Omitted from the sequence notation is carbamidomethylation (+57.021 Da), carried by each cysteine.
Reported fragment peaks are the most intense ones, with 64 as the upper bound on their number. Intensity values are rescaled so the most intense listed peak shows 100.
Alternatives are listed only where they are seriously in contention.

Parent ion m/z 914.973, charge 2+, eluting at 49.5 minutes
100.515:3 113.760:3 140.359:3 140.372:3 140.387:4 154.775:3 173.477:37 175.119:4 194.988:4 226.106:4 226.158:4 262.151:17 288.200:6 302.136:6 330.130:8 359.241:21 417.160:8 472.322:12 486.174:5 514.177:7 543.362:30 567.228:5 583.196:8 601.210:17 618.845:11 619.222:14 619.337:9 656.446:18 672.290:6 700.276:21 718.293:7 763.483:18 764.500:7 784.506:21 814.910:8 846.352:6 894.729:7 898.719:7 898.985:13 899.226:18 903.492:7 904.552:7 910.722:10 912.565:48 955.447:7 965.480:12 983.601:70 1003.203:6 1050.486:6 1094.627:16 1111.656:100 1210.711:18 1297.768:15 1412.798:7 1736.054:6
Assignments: 175.119 y1, 288.200 y2, 359.241 y3, 472.322 y4, 543.362 y5, 656.446 y6, 784.506 y7, 912.565 y8, 983.601 y9, 1111.656 y10, 1210.711 y11, 1297.768 y12, 1412.798 y13, 330.130 b3, 417.160 b4, 619.222 b6, 718.293 b7, 846.352 b8, 1094.627 y10-NH3, 514.177 b5-H2O, 601.210 b6-H2O, 700.276 b7-H2O, 302.136 a3
Interpretation: DDVSDSVQAQQIALALR
Reliability: 99%
Explained intensity: 64%
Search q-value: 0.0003
Protein: 5-methyltetrahydropteroyltriglutamate--homocysteine S-methyltransferase (met26, B6K226)
Residues: 623-639
Measured neutral mass: 1827.931 Da
Residues whose order the peaks leave open: D1-V3

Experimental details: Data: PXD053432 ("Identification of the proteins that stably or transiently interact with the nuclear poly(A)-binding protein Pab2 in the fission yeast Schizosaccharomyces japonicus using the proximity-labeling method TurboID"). Taxon: Schizosaccharomyces japonicus. Experimental condition: material: vegetative cells; genotype: Pab2-TurboID fusion; treatment: bait: Pab2-TurboID proximity labeling; extract: streptavidin enrichment of biotinylated proteins. The proteins were cleaved with trypsin. The fragmentation method was HCD, and the measurements were made on Orbitrap Fusion.